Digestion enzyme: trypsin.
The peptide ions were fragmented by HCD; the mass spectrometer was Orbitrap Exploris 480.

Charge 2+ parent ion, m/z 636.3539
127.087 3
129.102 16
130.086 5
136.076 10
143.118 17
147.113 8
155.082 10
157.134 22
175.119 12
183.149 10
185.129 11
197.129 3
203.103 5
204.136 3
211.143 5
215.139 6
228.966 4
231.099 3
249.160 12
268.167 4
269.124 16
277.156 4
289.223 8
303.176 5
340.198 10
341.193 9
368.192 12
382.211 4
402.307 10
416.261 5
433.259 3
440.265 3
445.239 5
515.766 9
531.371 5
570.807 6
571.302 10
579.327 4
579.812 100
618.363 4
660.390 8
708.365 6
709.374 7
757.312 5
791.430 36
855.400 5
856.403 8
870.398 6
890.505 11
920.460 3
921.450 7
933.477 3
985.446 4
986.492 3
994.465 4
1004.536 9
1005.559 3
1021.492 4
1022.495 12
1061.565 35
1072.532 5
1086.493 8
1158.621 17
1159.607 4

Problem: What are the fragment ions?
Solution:
147.113 → y1 +K
289.223 → y2 +K[Methyl]
402.307 → y3 +I
660.390 → y5 +EE
791.430 → y6 +M
890.505 → y7 +V
1004.536 → y8 +N
1061.565 → y9 +G
1158.621 → y10 +P
579.812 → y10 2+
211.143 → b2 +IP
268.167 → b3 +G
382.211 → b4 +N
870.398 → b8
129.102 → y1-H2O
130.086 → y1-NH3
570.807 → y10-H2O 2+
571.302 → y10-NH3 2+
183.149 → a2
127.087 → internal-PG-CO
155.082 → internal-PG
269.124 → internal-PGN
368.192 → internal-PGNV

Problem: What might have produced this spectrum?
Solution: IPGNVMEEIK[Methyl]K
Est. probability: 0.90
Also possible: none